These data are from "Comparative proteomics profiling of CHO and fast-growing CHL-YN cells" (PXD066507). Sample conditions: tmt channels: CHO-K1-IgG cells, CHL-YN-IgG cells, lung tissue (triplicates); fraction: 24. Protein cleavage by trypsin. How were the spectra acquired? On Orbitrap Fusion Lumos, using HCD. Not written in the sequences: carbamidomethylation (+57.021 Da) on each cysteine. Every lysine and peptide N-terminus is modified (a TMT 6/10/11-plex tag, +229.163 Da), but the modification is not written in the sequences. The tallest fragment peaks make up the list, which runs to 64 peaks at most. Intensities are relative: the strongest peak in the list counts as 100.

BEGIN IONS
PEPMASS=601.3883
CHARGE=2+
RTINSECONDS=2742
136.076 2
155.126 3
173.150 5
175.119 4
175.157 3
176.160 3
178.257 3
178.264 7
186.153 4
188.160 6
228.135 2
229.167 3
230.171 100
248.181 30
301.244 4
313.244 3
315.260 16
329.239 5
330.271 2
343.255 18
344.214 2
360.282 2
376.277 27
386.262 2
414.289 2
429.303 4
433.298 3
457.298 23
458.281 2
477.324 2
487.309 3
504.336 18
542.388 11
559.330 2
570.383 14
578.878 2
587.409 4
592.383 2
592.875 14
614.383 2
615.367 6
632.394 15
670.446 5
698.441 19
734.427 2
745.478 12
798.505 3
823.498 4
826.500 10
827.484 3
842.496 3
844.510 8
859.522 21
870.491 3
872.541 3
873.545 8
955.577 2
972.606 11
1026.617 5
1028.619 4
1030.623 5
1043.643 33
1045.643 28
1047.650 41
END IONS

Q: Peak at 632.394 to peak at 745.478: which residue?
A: The two peaks differ by 113.084; this matches leucine or isoleucine (L/I), residue mass 113.084.

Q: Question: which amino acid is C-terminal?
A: That is lysine (K).

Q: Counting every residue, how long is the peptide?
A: 7 residues.

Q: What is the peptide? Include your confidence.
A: VGALQQK - near certain, 98%

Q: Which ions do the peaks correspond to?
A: whole tag 230.171, a1 301.244, b1 329.239, y1 376.277, b2 386.262, a3 429.303, b3 457.298, y2-NH3 487.309, y2 504.336, a4 542.388, b4 570.383, prec-H2O++ 592.383, prec-NH3++ 592.875, y3-H2O 614.383, y3-NH3 615.367, y3 632.394, a5 670.446, b5 698.441, y4 745.478, a6 798.505, b6 826.500, y6 873.545